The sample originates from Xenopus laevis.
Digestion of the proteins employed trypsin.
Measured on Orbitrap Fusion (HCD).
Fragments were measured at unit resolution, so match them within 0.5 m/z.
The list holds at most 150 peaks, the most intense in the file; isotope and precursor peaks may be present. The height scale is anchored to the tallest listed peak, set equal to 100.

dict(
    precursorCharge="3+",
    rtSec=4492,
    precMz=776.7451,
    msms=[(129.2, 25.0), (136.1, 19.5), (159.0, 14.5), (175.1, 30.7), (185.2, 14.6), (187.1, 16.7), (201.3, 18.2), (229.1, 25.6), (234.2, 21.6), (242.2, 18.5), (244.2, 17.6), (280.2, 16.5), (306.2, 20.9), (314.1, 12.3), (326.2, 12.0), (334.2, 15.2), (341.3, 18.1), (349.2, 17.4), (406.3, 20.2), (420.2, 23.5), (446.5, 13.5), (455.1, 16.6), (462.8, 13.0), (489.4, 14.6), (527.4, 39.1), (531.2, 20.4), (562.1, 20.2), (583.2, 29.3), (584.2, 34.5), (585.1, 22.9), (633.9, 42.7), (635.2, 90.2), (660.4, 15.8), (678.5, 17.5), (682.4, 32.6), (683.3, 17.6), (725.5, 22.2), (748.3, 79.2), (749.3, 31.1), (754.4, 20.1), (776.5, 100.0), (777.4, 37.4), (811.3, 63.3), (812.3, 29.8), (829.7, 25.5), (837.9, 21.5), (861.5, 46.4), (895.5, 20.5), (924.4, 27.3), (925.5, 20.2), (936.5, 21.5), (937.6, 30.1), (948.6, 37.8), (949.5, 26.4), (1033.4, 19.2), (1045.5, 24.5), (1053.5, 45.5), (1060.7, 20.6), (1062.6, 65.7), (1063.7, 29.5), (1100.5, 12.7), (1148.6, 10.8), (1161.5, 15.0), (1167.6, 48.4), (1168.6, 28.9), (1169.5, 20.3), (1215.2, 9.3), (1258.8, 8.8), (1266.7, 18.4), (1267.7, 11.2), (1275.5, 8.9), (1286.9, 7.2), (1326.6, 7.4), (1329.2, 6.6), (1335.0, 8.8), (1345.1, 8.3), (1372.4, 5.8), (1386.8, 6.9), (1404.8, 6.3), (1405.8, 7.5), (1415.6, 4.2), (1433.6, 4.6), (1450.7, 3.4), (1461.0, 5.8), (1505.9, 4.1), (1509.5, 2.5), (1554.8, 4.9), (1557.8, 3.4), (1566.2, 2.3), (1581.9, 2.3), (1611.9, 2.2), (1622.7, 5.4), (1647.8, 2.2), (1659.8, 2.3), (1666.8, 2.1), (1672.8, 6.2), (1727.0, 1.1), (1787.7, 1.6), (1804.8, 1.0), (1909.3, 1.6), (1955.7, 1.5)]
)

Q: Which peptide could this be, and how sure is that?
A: ANRLQVELENVNSLLSQADSK
Certainty: 99%

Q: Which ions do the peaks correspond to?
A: 635.2: y(6), 748.3: y(7), 1062.6: y(10), 811.3: b(7), 1167.6: b(10), 861.5: y(8), 1053.5: b(9), 633.9: b(11) 2+, 527.4: b(9) 2+, 948.6: y(9), 584.2: b(10) 2+, 682.4: b(6), 749.3: y(7) isotope, 175.1: y(3) 2+, 937.6: y(17) 2+, 812.3: b(7) isotope, 1063.7: y(10) isotope, 583.2: b(5), 1168.6: b(10) isotope, 924.4: b(8), 949.5: y(9) isotope, 1045.5: y(10)-NH3, 420.2: y(4), 725.5: b(13)-H2O 2+, 234.2: y(2), 531.2: y(5)-NH3, 406.3: b(7) 2+, 925.5: b(8) isotope, 1266.7: b(11), 683.3: b(6) isotope, 349.2: y(3), 455.1: b(4), 1161.5: y(11), 462.8: b(8) 2+, 314.1: a(3), 1267.7: b(11) isotope, 1275.5: y(12), 1404.8: y(13), 1450.7: b(13)-NH3

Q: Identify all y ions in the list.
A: y2, y3, y4, y6, y7, y8, y9, y10, y11, y12, y13 and y17.